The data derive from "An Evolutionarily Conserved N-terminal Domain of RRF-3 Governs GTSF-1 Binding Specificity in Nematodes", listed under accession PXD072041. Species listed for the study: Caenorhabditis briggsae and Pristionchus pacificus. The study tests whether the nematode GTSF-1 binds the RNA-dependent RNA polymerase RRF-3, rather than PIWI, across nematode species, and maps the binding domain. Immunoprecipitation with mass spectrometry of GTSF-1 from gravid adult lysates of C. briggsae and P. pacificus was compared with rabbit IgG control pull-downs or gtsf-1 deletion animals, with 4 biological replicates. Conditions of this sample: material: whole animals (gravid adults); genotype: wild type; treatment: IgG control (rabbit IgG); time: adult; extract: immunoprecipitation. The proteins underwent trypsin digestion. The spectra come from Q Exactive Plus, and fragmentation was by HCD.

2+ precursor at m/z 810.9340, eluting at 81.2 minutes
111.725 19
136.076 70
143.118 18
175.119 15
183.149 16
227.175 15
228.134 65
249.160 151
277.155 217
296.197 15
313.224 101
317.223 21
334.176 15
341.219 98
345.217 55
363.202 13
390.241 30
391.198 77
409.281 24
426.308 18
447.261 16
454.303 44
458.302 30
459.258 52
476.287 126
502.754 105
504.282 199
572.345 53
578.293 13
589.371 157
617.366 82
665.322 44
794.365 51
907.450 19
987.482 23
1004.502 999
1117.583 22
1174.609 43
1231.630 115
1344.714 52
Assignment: LYLGGIPIESSTNTR (0.99)
Molecular formula: C71H117N19O24
Precursor mass error: +1.0 ppm
Cleavages seen: 10 of 14
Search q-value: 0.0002
Protein match: Uncharacterized protein (WBGene00104946, A0A8R1YFW3)
Location: 2826-2840
Organism: Pristionchus pacificus
Ions assigned: 136.076 -> immonium Y | 175.119 -> y1 | 228.134 -> int LGG | 249.160 -> a2 | 277.155 -> b2 | 334.176 -> int YLG | 341.219 -> int LGGI | 390.241 -> b3 | 391.198 -> int YLGG | 447.261 -> b4 | 476.287 -> a5 | 502.754 -> y9 2+ | 504.282 -> b5 | 578.293 -> y5 | 589.371 -> a6 | 617.366 -> b6 | 665.322 -> y6 | 794.365 -> y7 | 907.450 -> y8 | 987.482 -> y9-NH3 | 1004.502 -> y9 | 1117.583 -> y10 | 1174.609 -> y11 | 1231.630 -> y12 | 1344.714 -> y13